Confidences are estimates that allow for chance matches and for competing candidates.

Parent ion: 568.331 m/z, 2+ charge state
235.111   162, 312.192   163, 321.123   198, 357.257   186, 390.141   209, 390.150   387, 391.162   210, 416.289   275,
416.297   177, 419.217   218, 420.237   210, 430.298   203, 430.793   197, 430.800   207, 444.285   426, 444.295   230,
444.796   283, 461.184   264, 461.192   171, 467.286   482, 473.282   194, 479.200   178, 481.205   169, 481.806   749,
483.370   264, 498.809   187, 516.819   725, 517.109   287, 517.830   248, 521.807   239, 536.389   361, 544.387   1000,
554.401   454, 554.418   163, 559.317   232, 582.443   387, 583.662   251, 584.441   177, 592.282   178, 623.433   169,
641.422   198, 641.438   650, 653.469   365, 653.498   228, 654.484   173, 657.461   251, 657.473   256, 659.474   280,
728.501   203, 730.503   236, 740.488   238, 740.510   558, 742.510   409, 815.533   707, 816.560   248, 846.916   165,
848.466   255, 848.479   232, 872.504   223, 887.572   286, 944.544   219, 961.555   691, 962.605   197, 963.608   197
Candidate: (+42.01)-MFSALKKLVG
Conf.: almost certain, 99%
PTMs: acetylation on the N-terminus
Formula: C53H90N12O13S
Share of listed intensity explained: 34%
Species: Mus musculus
Order not shown by the fragments: V9-G10
Annotated peaks: {"b2": 321.123, "b3-H2O": 390.150, "y4": 416.289, "b4-H2O": 461.184, "b4": 479.200, "y9++": 481.806, "b9-H2O++": 521.807, "y5": 544.387, "prec-H2O++": 559.317, "b5": 592.282, "y6": 657.461, "y7": 728.501, "y8": 815.533, "b7": 848.466, "b8-NH3": 944.544, "b8": 961.555, "y9": 962.605, "y9 isotope": 963.608}

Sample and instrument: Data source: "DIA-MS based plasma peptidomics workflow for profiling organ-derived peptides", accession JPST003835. This one is from Mus musculus. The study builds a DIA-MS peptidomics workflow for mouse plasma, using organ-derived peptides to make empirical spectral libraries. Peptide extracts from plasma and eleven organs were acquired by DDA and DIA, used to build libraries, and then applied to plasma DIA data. Sample details: material: liver; extract: endogenous peptide extract. Peptides analyzed as is, no protease digest. Instrument = timsTOF HT.